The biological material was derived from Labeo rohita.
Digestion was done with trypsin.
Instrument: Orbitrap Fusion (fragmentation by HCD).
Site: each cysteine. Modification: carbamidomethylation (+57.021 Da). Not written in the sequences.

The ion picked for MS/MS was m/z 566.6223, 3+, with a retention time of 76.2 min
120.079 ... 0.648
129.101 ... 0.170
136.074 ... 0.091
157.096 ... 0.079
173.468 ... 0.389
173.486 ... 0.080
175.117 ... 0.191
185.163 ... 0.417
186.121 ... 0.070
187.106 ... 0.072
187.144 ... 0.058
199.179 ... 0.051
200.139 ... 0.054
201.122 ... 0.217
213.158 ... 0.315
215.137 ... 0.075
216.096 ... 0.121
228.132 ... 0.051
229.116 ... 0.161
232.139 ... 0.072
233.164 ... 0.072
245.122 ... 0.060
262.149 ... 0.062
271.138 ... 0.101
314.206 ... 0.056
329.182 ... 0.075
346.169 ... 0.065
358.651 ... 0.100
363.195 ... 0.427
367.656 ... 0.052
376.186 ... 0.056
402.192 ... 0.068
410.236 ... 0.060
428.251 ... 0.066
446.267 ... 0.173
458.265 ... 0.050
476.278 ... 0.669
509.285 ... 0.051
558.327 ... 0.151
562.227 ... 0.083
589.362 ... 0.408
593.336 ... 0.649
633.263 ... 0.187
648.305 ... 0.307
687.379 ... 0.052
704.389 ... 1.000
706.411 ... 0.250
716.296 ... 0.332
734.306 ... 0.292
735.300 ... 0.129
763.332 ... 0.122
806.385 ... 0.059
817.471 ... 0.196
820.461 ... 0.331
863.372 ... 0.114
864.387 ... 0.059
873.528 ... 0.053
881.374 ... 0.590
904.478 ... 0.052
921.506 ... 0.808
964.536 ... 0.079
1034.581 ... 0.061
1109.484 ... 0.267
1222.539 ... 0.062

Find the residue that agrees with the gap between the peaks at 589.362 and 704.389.
Peak-to-peak difference 115.027; matches aspartate (D), residue mass 115.027.

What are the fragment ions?
- y1, 175.117
- y2, 262.149
- y3, 363.195
- y4, 476.278
- y5, 589.362
- y6, 704.389
- y7, 817.471
- y8, 964.536
- b2, 186.121
- b4, 402.192
- b5, 562.227
- b6, 633.263
- b7, 734.306
- b7²⁺, 367.656
- b8, 881.374
- b10, 1109.484
- y2-NH3, 245.122
- y3-NH3, 346.169
- y4-H2O, 458.265
- b7-H2O, 716.296
- b7-H2O²⁺, 358.651
- b8-H2O, 863.372
- internal LT-CO, 187.144
- internal ID-CO, 201.122
- internal LT, 215.137
- internal ID, 229.116
- internal FID, 376.186
- imm(F), 120.079

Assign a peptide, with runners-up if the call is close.
KGTDCATFIDILTSR (0.99)
Probable second peptide in the scan: VLTNIFTIGR/2 at m/z 567.34, with b2 213.158, y2 232.139, b3 314.206, y4 446.267, y5 593.336, y7 820.461, y8 921.506